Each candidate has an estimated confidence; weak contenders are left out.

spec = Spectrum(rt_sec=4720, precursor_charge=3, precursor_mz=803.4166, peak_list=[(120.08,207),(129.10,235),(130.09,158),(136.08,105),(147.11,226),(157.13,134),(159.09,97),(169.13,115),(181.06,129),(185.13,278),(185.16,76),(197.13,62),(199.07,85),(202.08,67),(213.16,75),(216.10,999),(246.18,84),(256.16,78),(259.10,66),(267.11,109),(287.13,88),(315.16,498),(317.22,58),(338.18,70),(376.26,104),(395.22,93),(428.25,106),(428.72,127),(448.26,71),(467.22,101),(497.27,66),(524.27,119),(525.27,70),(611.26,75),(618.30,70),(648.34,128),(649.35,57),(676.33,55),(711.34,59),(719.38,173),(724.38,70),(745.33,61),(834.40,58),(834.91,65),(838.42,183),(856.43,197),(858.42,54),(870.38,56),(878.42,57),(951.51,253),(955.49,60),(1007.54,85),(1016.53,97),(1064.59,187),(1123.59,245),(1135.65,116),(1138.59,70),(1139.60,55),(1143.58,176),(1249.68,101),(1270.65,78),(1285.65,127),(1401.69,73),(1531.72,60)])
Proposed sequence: SQVLLSLHEMFPAVHAAEMAVK (confidence 99%)
Chemical formula: C108H174N28O30S2 | Theoretical neutral mass: 2407.2392 Da | Error: -4.7 ppm | Explained intensity: 59% | From protein: Tetratricopeptide repeat protein 33 (Ttc33, Q9D6K7) | Location: 100-121
Assignments: 216.10 is b2, 315.16 is b3, 1123.59 is y11, 129.10 is y1-H2O, 147.11 is y1, 120.08 is imm. F, 856.43 is y8, 838.42 is y8-H2O, 719.38 is y7, 130.09 is y1-NH3, 648.34 is y6, 428.72 is y8++, 1285.65 is b11, 267.11 is internal HE, 428.25 is b4, 467.22 is internal SLHE, 1007.54 is b9, 199.07 is b2-NH3, 246.18 is y2, 1270.65 is y12, 185.16 is internal VL-CO, 213.16 is internal VL, 1401.69 is y13, 448.26 is y4, 338.18 is internal SLH, 1138.59 is b10, 834.91 is y15++ isotope, 955.49 is y9, 317.22 is y3, 834.40 is y15++

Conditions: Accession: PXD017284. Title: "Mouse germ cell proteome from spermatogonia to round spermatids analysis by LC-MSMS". The sample was obtained from Mus musculus. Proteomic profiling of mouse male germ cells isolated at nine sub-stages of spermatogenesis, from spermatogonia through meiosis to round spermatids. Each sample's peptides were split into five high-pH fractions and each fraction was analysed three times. Conditions of this sample: material: male germ cells; fraction: fraction 5. Digestion: trypsin. Instrument used: Q Exactive HF. Fragmentation used: HCD.